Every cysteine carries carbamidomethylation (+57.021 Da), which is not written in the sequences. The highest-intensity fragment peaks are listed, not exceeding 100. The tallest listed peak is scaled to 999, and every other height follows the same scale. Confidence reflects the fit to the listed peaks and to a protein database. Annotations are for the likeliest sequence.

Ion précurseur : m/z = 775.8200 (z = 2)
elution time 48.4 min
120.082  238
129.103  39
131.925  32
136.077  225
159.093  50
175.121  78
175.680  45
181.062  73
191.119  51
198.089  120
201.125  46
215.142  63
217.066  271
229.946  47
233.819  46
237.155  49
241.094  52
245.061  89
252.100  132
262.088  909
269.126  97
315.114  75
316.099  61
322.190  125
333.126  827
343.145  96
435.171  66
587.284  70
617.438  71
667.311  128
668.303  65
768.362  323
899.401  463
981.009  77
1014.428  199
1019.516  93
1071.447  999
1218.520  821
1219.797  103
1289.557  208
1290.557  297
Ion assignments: 175.121 [y1] | 322.190 [y2] | 667.311 [y5] | 768.362 [y6] | 899.401 [y7] | 1014.428 [y8] | 1071.447 [y9] | 1218.520 [y10] | 1289.557 [y11] | 262.088 [b2] | 333.126 [b3] | 198.089 [b2-CH4SO] | 245.061 [b2-NH3] | 269.126 [b3-CH4SO] | 315.114 [b3-H2O] | 316.099 [b3-NH3] | 120.082 [immonium F] | 1290.557 [y11 M+1]
Match: M[+15.9949]NAFGDMTSEEFR (99%)
Molecular formula: C64H95N17O24S2; Calculated mass: 1549.6177 Da; Precursor error: +5.0 ppm; Bond coverage: 9 of 12

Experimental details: The specimen is from Homo sapiens. The fragmentation method was HCD.